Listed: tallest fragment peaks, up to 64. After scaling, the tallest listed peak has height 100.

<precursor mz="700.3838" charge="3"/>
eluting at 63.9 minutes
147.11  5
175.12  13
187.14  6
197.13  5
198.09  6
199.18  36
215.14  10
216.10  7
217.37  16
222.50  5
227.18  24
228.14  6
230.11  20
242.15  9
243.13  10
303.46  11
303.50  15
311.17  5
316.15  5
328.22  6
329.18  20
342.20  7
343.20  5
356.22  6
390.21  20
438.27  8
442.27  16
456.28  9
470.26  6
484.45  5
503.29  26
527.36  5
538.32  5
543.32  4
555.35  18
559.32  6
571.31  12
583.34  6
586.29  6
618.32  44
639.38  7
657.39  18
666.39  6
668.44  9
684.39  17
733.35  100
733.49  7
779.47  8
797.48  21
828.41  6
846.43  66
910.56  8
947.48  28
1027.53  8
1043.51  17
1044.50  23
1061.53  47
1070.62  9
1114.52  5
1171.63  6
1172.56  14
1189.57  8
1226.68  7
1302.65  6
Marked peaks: 175.12: y1+, 187.14: int IT-CO, 197.13: int IT-H2O, 198.09: int NT-H2O, 199.18: a2+, 215.14: int IT, 216.10: int NT, 227.18: b2+, 228.14: int QV, 230.11: int TQ, 242.15: int LQ, 243.13: int LE, 311.17: int TQV-H2O, 316.15: int DLS, 328.22: b3+, 329.18: int TQV, 342.20: int VLE, 343.20: int ITQ, 356.22: int LEL, 390.21: y3+, 438.27: b4-H2O+, 442.27: int ITQV, 456.28: b4+, 470.26: int QVLE, 503.29: y4+, 527.36: a5+, 538.32: b5-NH3+, 555.35: b5+, 586.29: y10-H2O++, 618.32: y5+, 668.44: b6+, 733.35: y6+, 779.47: b7-H2O+, 797.48: b7+, 828.41: y7-H2O+, 846.43: y7+, 910.56: b8+, 947.48: y8+, 1043.51: y9-H2O+, 1044.50: y9-NH3+, 1061.53: y9+, 1172.56: y10-NH3+, 1189.57: y10+, 1302.65: y11+
Top candidate: LITQVLELQNTLDDLSQR
Posterior probability: 99%
Next best: nothing close
Modifications: none; Mass error: +1.2 ppm; Matched intensity: 81%; Backbone bonds with an ion: 15 of 17; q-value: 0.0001; Protein match: GEO08385p1 (Dmel\CG5934, Q9VB51); Taxon: Drosophila melanogaster; Observed mass: 2098.130 Da; Residues the ladder does not order: S16-Q17

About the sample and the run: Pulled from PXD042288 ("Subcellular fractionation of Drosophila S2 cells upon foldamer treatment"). Biological source: Drosophila melanogaster. Experimental condition: material: cultured cells; medium: Schneider's Drosophila medium; time: 48 h. Protein cleavage by trypsin. Instrument: Q Exactive HF (fragmentation by HCD).